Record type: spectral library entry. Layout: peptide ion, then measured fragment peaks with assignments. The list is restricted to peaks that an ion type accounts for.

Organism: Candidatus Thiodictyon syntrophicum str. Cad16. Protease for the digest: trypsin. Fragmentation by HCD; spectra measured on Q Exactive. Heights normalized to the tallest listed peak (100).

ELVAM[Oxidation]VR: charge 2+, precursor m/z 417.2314
BEGIN PEAKS
143.1181, 3 "internal VA-CO"
158.0922, 2 "y1-NH3"
171.1128, 3 "internal VA"
175.1190, 21 "y1"
215.1390, 54 "a2"
225.1231, 11 "b2-H2O"
243.1335, 13 "b2"
257.1605, 3 "y2-NH3"
264.1685, 3 "y5-CH4SO²⁺"
274.1870, 21 "y2"
296.1678, 12 "y5²⁺"
324.1918, 13 "b3-H2O"
357.2246, 10 "y3-CH4SO"
421.2234, 25 "y3"
428.2614, 69 "y4-CH4SO"
492.2599, 100 "y4"
527.3300, 75 "y5-CH4SO"
591.3281, 55 "y5"
END PEAKS
P(correct): 0.99

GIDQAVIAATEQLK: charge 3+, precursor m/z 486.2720
BEGIN PEAKS
143.1177, 100 "a2"
171.1125, 19 "b2"
244.0923, 69 "internal DQ"
260.1965, 15 "y2"
315.1296, 53 "internal DQA"
370.2452, 11 "y3-H2O"
371.2279, 12 "y3-NH3"
388.2532, 10 "y3"
397.1685, 12 "b4-NH3"
414.1993, 16 "b4"
517.2978, 16 "y4"
556.3118, 11 "a6"
584.3045, 41 "b6"
618.3447, 41 "y5"
671.3712, 12 "y6-H2O"
689.3827, 41 "y6"
760.4195, 68 "y7"
855.4922, 19 "y8-H2O"
873.5042, 42 "y8"
972.5759, 11 "y9"
END PEAKS
P(correct): 0.99

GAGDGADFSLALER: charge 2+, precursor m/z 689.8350
BEGIN PEAKS
120.0806, 10 "Imm-F"
129.0659, 23 "b2"
175.1187, 15 "y1"
186.0868, 11 "b3"
488.2836, 25 "y4"
835.4678, 77 "y7"
950.4982, 100 "y8"
1078.5499, 60 "y10"
END PEAKS
P(correct): 0.99